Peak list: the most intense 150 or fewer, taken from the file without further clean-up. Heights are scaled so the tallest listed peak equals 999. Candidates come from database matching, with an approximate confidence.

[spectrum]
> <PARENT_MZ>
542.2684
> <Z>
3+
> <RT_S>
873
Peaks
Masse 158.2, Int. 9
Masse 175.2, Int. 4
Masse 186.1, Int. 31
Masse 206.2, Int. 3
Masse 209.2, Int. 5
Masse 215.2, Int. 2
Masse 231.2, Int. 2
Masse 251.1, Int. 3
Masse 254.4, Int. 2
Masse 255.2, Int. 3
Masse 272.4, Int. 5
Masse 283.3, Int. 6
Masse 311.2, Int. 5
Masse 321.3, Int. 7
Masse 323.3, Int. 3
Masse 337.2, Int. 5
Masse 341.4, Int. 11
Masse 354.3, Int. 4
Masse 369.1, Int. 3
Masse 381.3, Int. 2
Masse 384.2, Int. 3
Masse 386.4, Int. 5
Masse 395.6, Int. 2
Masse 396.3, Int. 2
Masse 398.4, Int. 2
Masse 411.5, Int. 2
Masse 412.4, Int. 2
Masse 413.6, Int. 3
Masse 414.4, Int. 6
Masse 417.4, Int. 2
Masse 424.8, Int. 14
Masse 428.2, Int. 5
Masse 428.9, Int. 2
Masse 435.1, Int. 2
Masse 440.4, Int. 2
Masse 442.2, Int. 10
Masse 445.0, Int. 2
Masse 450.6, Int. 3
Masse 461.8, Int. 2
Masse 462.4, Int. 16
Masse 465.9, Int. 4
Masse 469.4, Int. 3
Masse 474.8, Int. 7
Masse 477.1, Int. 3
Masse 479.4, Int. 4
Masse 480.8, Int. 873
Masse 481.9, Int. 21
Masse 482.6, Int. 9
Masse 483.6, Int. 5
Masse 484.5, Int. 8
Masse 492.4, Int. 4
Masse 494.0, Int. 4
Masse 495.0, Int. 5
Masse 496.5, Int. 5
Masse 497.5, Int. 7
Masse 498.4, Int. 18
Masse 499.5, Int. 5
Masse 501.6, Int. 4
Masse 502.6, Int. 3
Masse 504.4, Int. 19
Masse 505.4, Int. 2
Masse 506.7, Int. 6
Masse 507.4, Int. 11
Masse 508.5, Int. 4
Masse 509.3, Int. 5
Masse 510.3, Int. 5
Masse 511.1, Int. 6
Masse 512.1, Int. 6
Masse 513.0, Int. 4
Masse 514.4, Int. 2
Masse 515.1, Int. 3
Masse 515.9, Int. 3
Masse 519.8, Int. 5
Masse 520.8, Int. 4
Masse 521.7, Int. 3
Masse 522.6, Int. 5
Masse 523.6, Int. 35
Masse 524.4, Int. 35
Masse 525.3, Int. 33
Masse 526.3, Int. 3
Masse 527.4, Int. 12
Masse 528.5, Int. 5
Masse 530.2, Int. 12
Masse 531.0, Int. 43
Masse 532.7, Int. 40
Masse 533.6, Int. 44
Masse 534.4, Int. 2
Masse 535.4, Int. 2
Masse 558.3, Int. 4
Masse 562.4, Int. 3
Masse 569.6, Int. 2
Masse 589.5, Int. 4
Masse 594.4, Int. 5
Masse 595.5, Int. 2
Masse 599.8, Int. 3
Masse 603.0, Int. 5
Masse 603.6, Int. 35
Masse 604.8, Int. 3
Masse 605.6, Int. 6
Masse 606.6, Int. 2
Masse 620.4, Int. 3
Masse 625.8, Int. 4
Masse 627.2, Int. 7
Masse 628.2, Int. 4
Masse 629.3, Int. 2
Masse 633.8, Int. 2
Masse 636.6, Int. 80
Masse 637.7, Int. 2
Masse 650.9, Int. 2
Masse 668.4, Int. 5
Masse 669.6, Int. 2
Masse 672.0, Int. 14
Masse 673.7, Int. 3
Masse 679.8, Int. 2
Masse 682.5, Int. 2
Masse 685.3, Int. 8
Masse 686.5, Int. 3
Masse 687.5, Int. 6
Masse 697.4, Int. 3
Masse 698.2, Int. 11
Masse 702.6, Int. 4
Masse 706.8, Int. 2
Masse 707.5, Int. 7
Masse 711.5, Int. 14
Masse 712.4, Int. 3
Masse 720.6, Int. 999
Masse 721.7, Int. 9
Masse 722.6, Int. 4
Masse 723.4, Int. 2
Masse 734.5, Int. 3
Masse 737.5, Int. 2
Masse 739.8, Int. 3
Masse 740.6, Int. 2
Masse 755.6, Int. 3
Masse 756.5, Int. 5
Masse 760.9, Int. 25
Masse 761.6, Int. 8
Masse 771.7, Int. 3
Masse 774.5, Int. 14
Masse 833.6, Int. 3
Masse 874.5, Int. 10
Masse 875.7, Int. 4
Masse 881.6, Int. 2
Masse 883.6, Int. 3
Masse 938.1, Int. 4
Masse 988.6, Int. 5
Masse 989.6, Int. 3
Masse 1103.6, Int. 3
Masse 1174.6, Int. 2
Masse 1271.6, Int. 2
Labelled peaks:
| m/z | ion |
|---|---|
| 636.6 | y12++ |
| 720.6 | y14++ +PA |
| 480.8 | y14+++ |
| 186.1 | b2 +NA |
Peptide call: NAPAPADSTDSTPKPR, probability 0.60; else another sequence or form, probability 0.40
Observed mass: 1623.783 Da

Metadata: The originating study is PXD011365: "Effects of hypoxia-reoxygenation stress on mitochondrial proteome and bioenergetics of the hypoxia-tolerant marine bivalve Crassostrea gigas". Source species: Magallana gigas. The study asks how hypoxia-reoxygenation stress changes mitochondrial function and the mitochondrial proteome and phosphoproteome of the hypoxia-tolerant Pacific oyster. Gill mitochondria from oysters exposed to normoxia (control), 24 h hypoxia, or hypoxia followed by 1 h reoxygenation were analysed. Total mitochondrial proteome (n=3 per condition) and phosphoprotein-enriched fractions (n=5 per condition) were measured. The sample: material: gill mitochondria. Protease used: trypsin. The experiment used CID for fragmentation. Fragments were measured at unit resolution, so match them within 0.5 m/z.